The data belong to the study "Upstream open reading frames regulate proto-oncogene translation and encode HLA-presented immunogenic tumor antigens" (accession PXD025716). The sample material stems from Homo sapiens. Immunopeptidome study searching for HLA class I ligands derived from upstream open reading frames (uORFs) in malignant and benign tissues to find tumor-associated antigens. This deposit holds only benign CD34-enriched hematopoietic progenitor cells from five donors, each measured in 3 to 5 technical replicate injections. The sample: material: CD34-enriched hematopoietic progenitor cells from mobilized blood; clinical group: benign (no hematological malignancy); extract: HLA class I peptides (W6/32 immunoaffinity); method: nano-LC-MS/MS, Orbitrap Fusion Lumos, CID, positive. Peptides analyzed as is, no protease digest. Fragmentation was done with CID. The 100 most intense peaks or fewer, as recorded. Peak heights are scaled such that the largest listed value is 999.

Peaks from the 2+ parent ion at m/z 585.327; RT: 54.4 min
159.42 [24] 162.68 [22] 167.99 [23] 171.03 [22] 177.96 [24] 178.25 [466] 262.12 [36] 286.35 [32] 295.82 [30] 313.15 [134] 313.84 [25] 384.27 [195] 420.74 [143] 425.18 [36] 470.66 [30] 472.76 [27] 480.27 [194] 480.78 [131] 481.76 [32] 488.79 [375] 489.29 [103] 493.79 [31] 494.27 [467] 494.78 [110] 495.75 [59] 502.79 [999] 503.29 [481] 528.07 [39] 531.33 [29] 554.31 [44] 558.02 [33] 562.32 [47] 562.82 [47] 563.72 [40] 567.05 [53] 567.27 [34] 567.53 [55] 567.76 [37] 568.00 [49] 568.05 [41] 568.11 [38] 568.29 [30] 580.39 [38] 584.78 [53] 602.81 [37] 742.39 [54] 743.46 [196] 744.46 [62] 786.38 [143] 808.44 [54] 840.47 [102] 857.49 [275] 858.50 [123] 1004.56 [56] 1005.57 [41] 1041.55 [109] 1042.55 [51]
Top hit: KVRPVYNFF [confident, 99%]
Modified residues: none
Molecular formula: C58H84N14O12
Organism: Homo sapiens
Observed mass: 1168.639 Da
Residues the ladder does not order: V2-R3, P4-V5
Labelled peaks: 313.15 -> y2 +FF, 786.38 -> y6, 1041.55 -> y8 +VR, 384.27 -> b3 +KVR, 580.39 -> b5 +PV, 743.46 -> b6 +Y, 857.49 -> b7 +N, 1004.56 -> b8 +F, 502.79 -> b8++, 840.47 -> b7-NH3, 420.74 -> b7-NH3++, 493.79 -> b8-H2O++, 494.27 -> b8-NH3++, 262.12 -> int(NF), 425.18 -> int(YNF), 494.78 -> b8-NH3++ M+1, 503.29 -> b8++ M+1, 744.46 -> b6 M+1, 858.50 -> b7 M+1, 1005.57 -> b8 M+1, 1042.55 -> y8 M+1